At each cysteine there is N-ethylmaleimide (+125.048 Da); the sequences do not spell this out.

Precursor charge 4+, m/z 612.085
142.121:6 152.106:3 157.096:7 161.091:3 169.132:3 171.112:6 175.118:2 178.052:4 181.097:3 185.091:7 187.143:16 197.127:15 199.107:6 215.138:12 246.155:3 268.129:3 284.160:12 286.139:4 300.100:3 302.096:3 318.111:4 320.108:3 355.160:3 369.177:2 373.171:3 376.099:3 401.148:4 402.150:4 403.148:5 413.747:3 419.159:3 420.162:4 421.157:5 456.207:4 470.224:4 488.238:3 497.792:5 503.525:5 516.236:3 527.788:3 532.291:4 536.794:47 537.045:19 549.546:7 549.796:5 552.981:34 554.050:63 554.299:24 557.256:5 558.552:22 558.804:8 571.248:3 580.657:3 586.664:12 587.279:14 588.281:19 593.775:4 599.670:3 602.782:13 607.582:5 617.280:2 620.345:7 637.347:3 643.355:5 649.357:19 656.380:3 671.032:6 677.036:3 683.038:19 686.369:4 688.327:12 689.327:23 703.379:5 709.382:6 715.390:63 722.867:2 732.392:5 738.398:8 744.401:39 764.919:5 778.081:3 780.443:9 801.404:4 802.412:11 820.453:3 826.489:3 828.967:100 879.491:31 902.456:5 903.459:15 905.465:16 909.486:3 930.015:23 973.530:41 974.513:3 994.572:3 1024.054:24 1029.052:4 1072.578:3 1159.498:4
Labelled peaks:
- y5, 656.380
- y7, 826.489
- y7²⁺, 413.747
- y9, 994.572
- y9²⁺, 497.792
- y14²⁺, 780.443
- y15²⁺, 828.967
- y15³⁺, 552.981
- y16²⁺, 879.491
- y16³⁺, 586.664
- y17²⁺, 930.015
- y17³⁺, 620.345
- y18²⁺, 973.530
- y18³⁺, 649.357
- y19²⁺, 1024.054
- y19³⁺, 683.038
- y20²⁺, 1072.578
- y20³⁺, 715.390
- y20⁴⁺, 536.794
- y21³⁺, 744.401
- y21⁴⁺, 558.552
- y22³⁺, 778.081
- b2, 215.138
- y15-NH3²⁺, 820.453
- b2-H2O, 197.127
- b3-H2O, 284.160
- a2, 187.143
- precursor-H2O⁴⁺, 607.582
- internal SP-CO, 157.096
- internal GL, 171.112
- internal PT-H2O, 181.097
- internal SP, 185.091
- internal PT, 199.107
- internal TSP-H2O, 268.129
- internal TSP, 286.139
- internal SPTS, 373.171
- y20⁴⁺+i, 537.045
- y21⁴⁺+i, 558.804
Best hit: LTSPTSTTPPRPQSPAGLQRPQK
Match confidence: secure
Molecular formula: C105H177N33O34
Order not shown by the fragments: P10-S14, P15-A16, G17-L18, Q19-K23

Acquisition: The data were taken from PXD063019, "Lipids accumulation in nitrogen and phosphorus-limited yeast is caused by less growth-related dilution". The study covers Yarrowia lipolytica and Rhodotorula toruloides. Sample details: strain: IFO0880; material: cells; method: label-free data-dependent acquisition, Orbitrap Fusion Lumos. The enzyme used for digestion was trypsin. Method used for fragmentation: HCD.